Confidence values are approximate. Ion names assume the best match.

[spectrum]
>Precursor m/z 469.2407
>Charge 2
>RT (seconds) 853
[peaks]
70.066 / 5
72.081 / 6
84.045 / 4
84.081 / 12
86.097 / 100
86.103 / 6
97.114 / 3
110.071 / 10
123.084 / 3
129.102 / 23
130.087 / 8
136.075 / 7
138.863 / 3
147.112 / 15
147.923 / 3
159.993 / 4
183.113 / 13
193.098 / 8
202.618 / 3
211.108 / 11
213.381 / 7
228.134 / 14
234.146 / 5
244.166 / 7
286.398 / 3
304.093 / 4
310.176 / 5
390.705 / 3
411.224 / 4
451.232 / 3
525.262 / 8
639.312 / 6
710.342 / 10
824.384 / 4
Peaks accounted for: 147.112 = y1+, 310.176 = y2+, 411.224 = y3+, 525.262 = y4+, 639.312 = y5+, 710.342 = y6+, 824.384 = y7+, 228.134 = b2+, 129.102 = y1-H2O+, 130.087 = y1-NH3+, 211.108 = b2-NH3+, 84.081 = imm(K-NH3), 86.097 = imm(L/I), 136.075 = imm(Y)
First choice: LNANNTYK [99%]
Calculated mass: 936.4665 Da
Backbone bonds with an ion: 7 of 7
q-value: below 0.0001
Observed mass: 936.467 Da

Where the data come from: Material from Maribacter sp. MAR_2009_72 was analysed. Experimental condition: strain: MAR_2009_72 (DSM 29384); material: cells; medium: HaHa_100V with 0.3 g/L casamino acids; treatment: galactose; dose: 2 g/L; time: harvest at OD600 0.25. Protein cleavage by trypsin. Run on Q Exactive HF, fragmented with HCD.